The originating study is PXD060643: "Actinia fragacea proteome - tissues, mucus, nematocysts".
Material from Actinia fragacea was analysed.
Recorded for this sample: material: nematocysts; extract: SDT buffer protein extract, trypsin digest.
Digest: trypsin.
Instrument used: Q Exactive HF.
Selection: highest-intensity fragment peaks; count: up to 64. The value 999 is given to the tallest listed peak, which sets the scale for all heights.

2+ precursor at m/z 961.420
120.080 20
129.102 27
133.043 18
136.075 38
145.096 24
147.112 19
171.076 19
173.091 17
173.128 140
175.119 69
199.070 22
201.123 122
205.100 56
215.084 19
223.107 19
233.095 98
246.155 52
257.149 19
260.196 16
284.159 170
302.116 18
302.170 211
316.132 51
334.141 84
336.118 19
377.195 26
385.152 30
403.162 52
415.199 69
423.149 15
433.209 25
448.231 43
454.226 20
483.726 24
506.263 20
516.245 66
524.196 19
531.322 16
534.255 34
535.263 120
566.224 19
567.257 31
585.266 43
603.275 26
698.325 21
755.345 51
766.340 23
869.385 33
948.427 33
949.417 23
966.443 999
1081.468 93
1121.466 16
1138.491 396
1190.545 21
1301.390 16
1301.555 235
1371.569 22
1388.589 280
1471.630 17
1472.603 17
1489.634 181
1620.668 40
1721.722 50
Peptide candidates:
1. SITMTSYGDPNGYSAMAR, 0.90
Explained intensity: 89%; Cleavages seen: 16 of 17; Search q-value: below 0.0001; Protein: Alpha-aminoadipic semialdehyde synthase, mitochondrial-like (LOC116286530, A0A6P8GZJ6); Protein positions: 871-888; Precursor neutral mass: 1920.825 Da
Labelled peaks: 136.075 = immonium Y, 173.128 = a2, 175.119 = y1, 201.123 = b2, 205.100 = internal-TM-CO, 215.084 = internal-TM-H2O, 233.095 = internal-TM, 246.155 = y2, 284.159 = b3-H2O, 302.170 = b3, 316.132 = internal-TMT-H2O, 334.141 = internal-TMT, 336.118 = internal-YGD, 377.195 = y3, 415.199 = b4-H2O, 423.149 = internal-SYGD, 433.209 = b4, 448.231 = y4, 483.726 = y9 2+, 506.263 = a5, 516.245 = b5-H2O, 534.255 = b5, 535.263 = y5, 603.275 = b6-H2O, 698.325 = y6, 755.345 = y7, 766.340 = b7-H2O, 869.385 = y8, 948.427 = y9-H2O, 949.417 = y9-NH3, 966.443 = y9, 1081.468 = y10, 1121.466 = y11-NH3, 1138.491 = y11, 1301.555 = y12, 1371.569 = y13-NH3, 1388.589 = y13, 1471.630 = y14-H2O, 1472.603 = y14-NH3, 1489.634 = y14, 1620.668 = y15, 1721.722 = y16